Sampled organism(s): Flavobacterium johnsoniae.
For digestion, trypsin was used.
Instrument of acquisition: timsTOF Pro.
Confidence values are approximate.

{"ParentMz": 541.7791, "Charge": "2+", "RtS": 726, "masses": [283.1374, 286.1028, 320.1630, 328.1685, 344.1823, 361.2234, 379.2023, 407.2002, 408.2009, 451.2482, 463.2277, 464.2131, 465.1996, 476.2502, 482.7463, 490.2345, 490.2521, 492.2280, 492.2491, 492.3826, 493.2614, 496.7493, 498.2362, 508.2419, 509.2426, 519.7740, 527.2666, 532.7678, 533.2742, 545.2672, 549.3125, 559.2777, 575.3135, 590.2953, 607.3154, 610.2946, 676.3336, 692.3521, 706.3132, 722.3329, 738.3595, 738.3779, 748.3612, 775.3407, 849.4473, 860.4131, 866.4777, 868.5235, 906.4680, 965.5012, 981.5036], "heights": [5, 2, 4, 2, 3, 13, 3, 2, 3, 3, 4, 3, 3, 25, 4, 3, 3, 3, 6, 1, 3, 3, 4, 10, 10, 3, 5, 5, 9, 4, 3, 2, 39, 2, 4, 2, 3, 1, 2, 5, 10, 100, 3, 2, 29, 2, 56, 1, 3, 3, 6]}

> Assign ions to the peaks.
361.2234 = y3 +SVR | 476.2502 = y4 +D | 575.3135 = y5 +V | 738.3779 = y6 +Y | 866.4777 = y7 +K | 981.5036 = y8 +D | 508.2419 = b4 | 607.3154 = b5 +V | 722.3329 = b6 +D | 849.4473 = y7-NH3 | 482.7463 = y8-NH3++ | 490.2345 = b4-H2O | 532.7678 = parent-H2O++ | 533.2742 = parent-NH3++ | 465.1996 = int(YVDS)

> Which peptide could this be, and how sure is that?
1) TDKYVDSVR, probability 99%